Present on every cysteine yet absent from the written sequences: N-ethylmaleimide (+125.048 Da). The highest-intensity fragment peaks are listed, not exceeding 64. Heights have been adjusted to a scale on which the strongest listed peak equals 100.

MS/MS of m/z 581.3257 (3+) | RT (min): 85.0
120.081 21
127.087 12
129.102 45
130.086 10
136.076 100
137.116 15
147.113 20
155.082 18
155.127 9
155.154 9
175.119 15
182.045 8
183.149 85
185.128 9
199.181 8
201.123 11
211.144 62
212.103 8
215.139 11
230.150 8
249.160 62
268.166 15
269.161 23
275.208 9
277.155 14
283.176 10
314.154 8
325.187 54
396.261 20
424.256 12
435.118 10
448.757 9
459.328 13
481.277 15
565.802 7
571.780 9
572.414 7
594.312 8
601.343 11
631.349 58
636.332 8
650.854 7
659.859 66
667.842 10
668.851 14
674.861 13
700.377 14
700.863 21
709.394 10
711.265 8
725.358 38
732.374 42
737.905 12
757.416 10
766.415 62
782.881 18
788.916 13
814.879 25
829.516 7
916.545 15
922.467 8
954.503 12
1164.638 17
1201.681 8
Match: [Delta:H(2)C(2)]-LAGGVGPPLTKPNSSAHL (fairly confident, 85%)
Modifications: an acetaldehyde adduct on the N-terminus; Share of listed intensity explained: 48%; Bond coverage: 9 of 17; Protein: Phosphoacetylglucosamine mutase (nst, Q9VTZ4); Location: 532-549; Organism: Drosophila melanogaster; Order not fixed by the main ion series: L1-A2, P8-L9, T10-K11, P12-A16, H17-L18
Annotated peaks: int GP-CO at 127.09, int GP at 155.08, a2 at 183.15, b2 at 211.14, int PN at 212.10, int LT at 215.14, int TK at 230.15, b3 at 268.17, y2 at 269.16, b4 at 325.19, a5 at 396.26, b5 at 424.26, b6 at 481.28, y12²⁺ at 631.35, y13-H2O²⁺ at 650.85, y13²⁺ at 659.86, y14²⁺ at 709.39, y7 at 725.36, y15²⁺ at 737.91, y16-H2O²⁺ at 757.42, y16²⁺ at 766.42, y9 at 954.50, y11 at 1164.64

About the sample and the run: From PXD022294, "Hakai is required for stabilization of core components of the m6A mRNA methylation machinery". The sample was sourced from Drosophila melanogaster. Recorded for this sample: strain: S2R+; material: cells; silac mix: Hakai knockdown (heavy) vs lacZ control knockdown (light), forward. The proteins had been digested by trypsin. Spectra were recorded on Q Exactive Plus using HCD fragmentation.